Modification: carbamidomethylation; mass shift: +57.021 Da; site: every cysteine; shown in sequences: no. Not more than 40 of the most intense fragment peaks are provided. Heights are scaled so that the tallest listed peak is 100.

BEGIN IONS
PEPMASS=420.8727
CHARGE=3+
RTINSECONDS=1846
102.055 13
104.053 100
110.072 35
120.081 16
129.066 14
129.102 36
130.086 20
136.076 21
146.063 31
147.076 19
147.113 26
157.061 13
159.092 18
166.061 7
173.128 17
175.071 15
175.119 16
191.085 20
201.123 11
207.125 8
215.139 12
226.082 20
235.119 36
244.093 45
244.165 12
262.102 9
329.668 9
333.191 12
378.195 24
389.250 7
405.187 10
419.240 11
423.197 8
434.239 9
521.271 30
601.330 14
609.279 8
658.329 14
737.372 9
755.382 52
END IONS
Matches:
1. MSSSLPHSTWK (99%)
Modifications: none
Elemental formula: C55H85N15O17S
Calculated mass: 1259.5969 Da
Error: -0.5 ppm
Intensity explained: 76%
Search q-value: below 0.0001
Order taken from the database: M1-L5
Peaks accounted for:
- 104.053: imm(M)
- 110.072: imm(H)
- 129.102: y(1)-H2O
- 130.086: y(1)-NH3
- 147.076: internal SS-CO
- 147.113: y(1)
- 157.061: internal SS-H2O
- 159.092: imm(W)
- 173.128: internal SL-CO
- 175.071: internal SS
- 191.085: a(2)
- 201.123: internal SL
- 207.125: internal PH-CO
- 235.119: internal PH
- 244.093: internal SSS-H2O
- 262.102: internal SSS
- 329.668: y(5)^2+
- 333.191: y(2)
- 378.195: y(6)^2+
- 405.187: b(8)-H2O^2+
- 423.197: internal PHST
- 434.239: y(3)
- 521.271: y(4)
- 609.279: internal PHSTW
- 658.329: y(5)
- 737.372: y(6)-H2O
- 755.382: y(6)

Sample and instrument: Sample species: Ovis aries. Sample details: strain: hair sheep. For digestion, trypsin was used. Spectra were acquired on Q Exactive Plus.